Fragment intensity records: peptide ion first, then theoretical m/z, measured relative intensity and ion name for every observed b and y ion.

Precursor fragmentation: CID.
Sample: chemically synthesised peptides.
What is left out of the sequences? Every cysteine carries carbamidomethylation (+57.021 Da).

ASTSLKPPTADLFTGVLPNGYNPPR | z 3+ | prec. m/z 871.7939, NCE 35
(369.224 13) [y(3)],(442.248 2) [b(9)^2+],
(457.728 10) [y(8)^2+],(460.240 2) [b(5)],
(483.267 5) [y(4)],(514.270 7) [y(9)^2+],
(588.335 5) [b(6)],(592.315 3) [y(11)^2+],
(642.838 2) [y(12)^2+],(646.331 1) [y(5)],
(665.356 1) [b(13)^2+],(703.352 3) [y(6)],
(715.880 2) [b(14)^2+],(716.373 3) [y(13)^2+],
(744.391 3) [b(15)^2+],(793.925 18) [b(16)^2+],
(817.395 3) [y(7)],(850.467 32) [b(17)^2+],
(898.993 2) [b(18)^2+],(914.448 100) [y(8)],
(916.471 10) [y(17)^2+],(984.525 1) [b(20)^2+],
(1013.523 1) [y(19)^2+],(1027.532 23) [y(9)],
(1066.057 5) [b(21)^2+],(1069.552 2) [b(11)],
(1123.079 32) [b(22)^2+],(1126.600 3) [y(10)],
(1171.605 2) [b(23)^2+],(1182.636 2) [b(12)],
(1183.622 8) [y(11)],(1284.670 2) [y(12)],
(1329.705 2) [b(13)],(1430.753 1) [b(14)],
(1431.738 2) [y(13)],(1586.842 2) [b(16)],
(1699.927 3) [b(17)]

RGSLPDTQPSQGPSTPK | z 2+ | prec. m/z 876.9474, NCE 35
(301.162 2) [b(3)],(345.213 2) [y(3)],
(414.246 10) [b(4)],(428.220 2) [b(8)^2+],
(511.299 2) [b(5)],(529.298 8) [y(5)],
(584.291 5) [b(11)^2+],(586.320 14) [y(6)],
(612.802 3) [b(12)^2+],(626.326 75) [b(6)],
(661.328 1) [b(13)^2+],(670.328 1) [y(13)^2+],
(714.378 4) [y(7)],(727.373 7) [b(7)],
(755.368 2) [b(15)^2+],(770.386 3) [y(15)^2+],
(801.410 3) [y(8)],(855.432 100) [b(8)],
(898.463 35) [y(9)],(952.485 3) [b(9)],
(1026.521 2) [y(10)],(1039.517 8) [b(10)],
(1127.569 56) [y(11)],(1167.575 29) [b(11)],
(1224.597 21) [b(12)],(1321.650 4) [b(13)],
(1339.649 16) [y(13)],(1408.682 4) [b(14)],
(1452.733 1) [y(14)],(1509.729 27) [b(15)],
(1596.786 2) [y(16)]

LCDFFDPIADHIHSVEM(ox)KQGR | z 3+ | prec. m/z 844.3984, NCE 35
(274.122 3) [b(2)],(360.199 2) [y(3)],
(389.149 9) [b(3)],(488.294 1) [y(4)],
(536.217 4) [b(4)],(544.269 2) [y(9)^2+],
(600.811 3) [y(10)^2+],(635.329 2) [y(5)],
(666.290 2) [b(11)^2+],(669.341 12) [y(11)^2+],
(683.286 6) [b(5)],(726.854 4) [y(12)^2+],
(762.373 11) [y(13)^2+],(764.372 3) [y(6)],
(791.361 6) [b(13)^2+],(798.313 23) [b(6)],
(818.915 5) [y(14)^2+],(834.877 21) [b(14)^2+],
(863.440 1) [y(7)],(867.441 100) [y(15)^2+],
(884.412 1) [b(15)^2+],(895.365 2) [b(7)],
(924.955 46) [y(16)^2+],(950.472 2) [y(8)],
(998.489 54) [y(17)^2+],(1008.450 3) [b(8)],
(1022.451 1) [b(17)^2+],(1072.023 32) [y(18)^2+],
(1079.487 2) [b(9)],(1086.498 3) [b(18)^2+],
(1087.531 7) [y(9)],(1129.537 97) [y(19)^2+],
(1179.038 2) [b(20)^2+],(1194.514 2) [b(10)],
(1200.615 2) [y(10)],(1209.552 5) [y(20)^2+],
(1337.674 2) [y(11)],(1444.657 1) [b(12)]

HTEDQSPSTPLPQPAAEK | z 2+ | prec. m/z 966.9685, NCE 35
(347.193 3) [y(3)],(368.156 2) [b(3)],
(483.183 17) [b(4)],(515.282 40) [y(5)],
(569.809 2) [y(11)^2+],(611.242 10) [b(5)],
(618.335 4) [y(12)^2+],(643.341 2) [y(6)],
(698.274 35) [b(6)],(740.394 68) [y(7)],
(758.357 3) [b(14)^2+],(793.876 2) [b(15)^2+],
(795.327 2) [b(7)],(829.394 2) [b(16)^2+],
(847.915 1) [y(16)^2+],(853.478 3) [y(8)],
(882.359 7) [b(8)],(893.916 6) [b(17)^2+],
(898.439 4) [y(17)^2+],(950.531 60) [y(9)],
(983.406 20) [b(9)],(1051.578 15) [y(10)],
(1080.459 1) [b(10)],(1138.610 6) [y(11)],
(1193.543 69) [b(11)],(1235.663 100) [y(12)],
(1290.596 3) [b(12)],(1322.695 33) [y(13)],
(1418.655 52) [b(13)],(1450.754 20) [y(14)],
(1565.781 12) [y(15)],(1586.745 8) [b(15)],
(1657.782 7) [b(16)],(1694.823 19) [y(16)],
(1786.824 9) [b(17)],(1795.871 3) [y(17)]

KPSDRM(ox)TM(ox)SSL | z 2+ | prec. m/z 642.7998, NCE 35
(226.155 7) [b(2)],(428.214 27) [b(4)],
(490.220 13) [b(8)^2+],(533.736 13) [b(9)^2+],
(554.249 13) [y(5)],(577.252 27) [b(10)^2+],
(578.752 100) [y(10)^2+],(584.315 7) [b(5)],
(857.386 20) [y(7)],(1059.445 13) [y(9)],
(1156.497 20) [y(10)]

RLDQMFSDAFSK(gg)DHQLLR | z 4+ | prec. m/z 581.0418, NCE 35
(322.663 1) [b(5)^2+],(333.706 2) [y(5)^2+],
(385.219 3) [b(3)],(391.219 2) [y(6)^2+],
(396.197 7) [b(6)^2+],(401.287 2) [y(3)],
(419.895 4) [y(9)^3+],(439.713 6) [b(7)^2+],
(443.574 5) [y(10)^3+],(481.916 5) [y(11)^3+],
(497.227 5) [b(8)^2+],(510.927 18) [y(12)^3+],
(512.288 4) [y(7)^2+],(513.278 23) [b(4)],
(514.245 5) [b(12)^3+],(529.346 3) [y(4)],
(532.745 7) [b(9)^2+],(552.588 5) [b(13)^3+],
(555.804 28) [y(8)^2+],(559.950 18) [y(13)^3+],
(598.274 1) [b(14)^3+],(603.630 2) [y(14)^3+],
(606.279 2) [b(10)^2+],(629.339 31) [y(9)^2+],
(640.960 3) [b(15)^3+],(644.318 43) [b(5)],
(646.316 4) [y(15)^3+],(649.795 1) [b(11)^2+],
(664.857 17) [y(10)^2+],(666.405 2) [y(5)],
(678.655 1) [b(16)^3+],(722.371 26) [y(11)^2+],
(765.887 100) [y(12)^2+],(770.864 1) [b(12)^2+],
(791.387 10) [b(6)],(828.378 2) [b(13)^2+],
(839.421 12) [y(13)^2+],(878.419 2) [b(7)],
(904.941 2) [y(14)^2+],(993.446 3) [b(8)],
(1064.483 2) [b(9)]

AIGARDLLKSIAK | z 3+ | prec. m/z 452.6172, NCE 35
(185.128 3) [b(2)],(386.768 8) [y(7)^2+],
(418.266 3) [y(4)],(513.309 2) [b(10)^2+],
(522.332 2) [y(9)^2+],(546.361 3) [y(5)],
(557.851 1) [y(10)^2+],(584.315 5) [b(6)],
(586.362 100) [y(11)^2+],(605.369 2) [b(12)^2+],
(642.904 3) [y(12)^2+],(697.399 2) [b(7)],
(810.483 3) [b(8)]

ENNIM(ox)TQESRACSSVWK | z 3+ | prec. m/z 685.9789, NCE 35
(244.093 3) [b(2)],(260.150 1) [y(4)^2+],
(333.192 2) [y(2)],(358.136 2) [b(3)],
(383.681 2) [y(6)^2+],(432.261 2) [y(3)],
(471.220 3) [b(4)],(497.250 5) [y(8)^2+],
(519.293 3) [y(4)],(540.766 12) [y(9)^2+],
(605.288 18) [y(10)^2+],(606.325 15) [y(5)],
(610.272 3) [b(10)^2+],(618.255 3) [b(5)],
(645.791 8) [b(11)^2+],(669.317 25) [y(11)^2+],
(719.841 49) [y(12)^2+],(725.806 2) [b(12)^2+],
(766.355 4) [y(6)],(769.322 2) [b(13)^2+],
(793.359 100) [y(13)^2+],(812.838 2) [b(14)^2+],
(837.392 5) [y(7)],(847.361 3) [b(7)],
(849.901 10) [y(14)^2+],(862.372 3) [b(15)^2+],
(906.922 11) [y(15)^2+],(955.412 3) [b(16)^2+],
(963.943 2) [y(16)^2+],(1080.526 2) [y(9)]

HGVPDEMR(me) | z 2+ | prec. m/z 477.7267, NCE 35
(189.135 3) [y(1)],(195.088 28) [b(2)],
(196.108 1) [b(4)^2+],(294.156 34) [b(3)],
(320.175 27) [y(2)],(331.152 2) [y(5)^2+],
(449.218 17) [y(3)],(506.236 9) [b(5)],
(564.245 1) [y(4)],(635.278 19) [b(6)],
(661.297 100) [y(5)],(760.366 15) [y(6)],
(766.319 3) [b(7)],(817.387 28) [y(7)]

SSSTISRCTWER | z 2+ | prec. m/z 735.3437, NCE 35
(262.103 3) [b(3)],(304.162 7) [y(2)],
(363.151 2) [b(4)],(440.203 10) [b(8)^2+],
(454.214 4) [y(6)^2+],(476.235 6) [b(5)],
(490.241 12) [y(3)],(497.730 3) [y(7)^2+],
(554.272 8) [y(8)^2+],(563.267 8) [b(6)],
(583.767 2) [b(10)^2+],(591.289 20) [y(4)],
(604.796 13) [y(9)^2+],(648.312 16) [y(10)^2+],
(691.828 16) [y(11)^2+],(719.368 30) [b(7)],
(751.319 45) [y(5)],(879.399 8) [b(8)],
(907.420 2) [y(6)],(980.447 21) [b(9)],
(994.452 2) [y(7)],(1166.526 28) [b(10)],
(1208.584 2) [y(9)],(1295.616 100) [y(10)]

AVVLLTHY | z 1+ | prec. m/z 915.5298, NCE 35
(270.181 4) [b(3)],(319.140 36) [y(2)],
(383.265 16) [b(4)],(420.188 41) [y(3)],
(496.349 19) [b(5)],(533.272 25) [y(4)],
(597.397 26) [b(6)],(646.356 27) [y(5)],
(734.456 100) [b(7)],(745.424 21) [y(6)],
(844.493 1) [y(7)]

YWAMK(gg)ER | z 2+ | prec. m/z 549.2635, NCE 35
(175.119 2) [y(1)],(304.162 10) [y(2)],
(350.150 39) [b(2)],(374.692 1) [y(5)^2+],
(421.187 16) [b(3)],(467.732 10) [y(6)^2+],
(677.340 24) [y(4)],(748.377 100) [y(5)],
(794.365 5) [b(5)],(923.408 2) [b(6)],
(934.456 2) [y(6)]

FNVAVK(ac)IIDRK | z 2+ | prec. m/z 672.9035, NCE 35
(262.119 41) [b(2)],(303.214 58) [y(2)],
(361.187 22) [b(3)],(407.745 2) [b(7)^2+],
(418.241 17) [y(3)],(432.224 16) [b(4)],
(457.295 6) [y(7)^2+],(492.814 18) [y(8)^2+],
(521.800 1) [b(9)^2+],(531.293 44) [b(5)],
(542.348 49) [y(9)^2+],(599.369 19) [y(10)^2+],
(644.409 91) [y(5)],(701.398 15) [b(6)],
(814.515 100) [y(6)],(913.583 56) [y(7)],
(927.566 15) [b(8)],(984.620 68) [y(8)],
(1042.593 28) [b(9)],(1083.688 16) [y(9)],
(1197.731 7) [y(10)],(1198.694 17) [b(10)]